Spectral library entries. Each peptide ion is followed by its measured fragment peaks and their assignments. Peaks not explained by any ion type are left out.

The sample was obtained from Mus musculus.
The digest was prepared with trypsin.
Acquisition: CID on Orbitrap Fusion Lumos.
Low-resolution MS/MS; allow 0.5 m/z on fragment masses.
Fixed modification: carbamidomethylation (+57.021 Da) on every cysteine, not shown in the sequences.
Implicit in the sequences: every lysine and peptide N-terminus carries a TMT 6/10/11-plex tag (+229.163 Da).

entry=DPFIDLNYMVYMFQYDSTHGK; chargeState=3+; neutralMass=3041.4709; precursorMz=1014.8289
1605.88 37 y11; 1442.81 48 y10; 1437.86 63 b10; 1349.74 53 y20++; 1339.75 31 b9 isotope; 1338.79 37 b9;
1312.71 39 y9 isotope; 1311.75 80 y9; 1207.73 50 b8; 1113.63 35 y16++; 1056.96 58 y15++; 1044.72 100 b7;
1037.65 38 y7 isotope; 1036.65 93 y7; 1000.17 42 y14++; 930.62 42 b6; 873.58 88 y6; 817.54 75 b5;
758.51 40 y5; 719.49 48 b10++; 702.52 30 b4; 570.49 30 y3; 433.34 56 y2
Assignment confidence: 0.99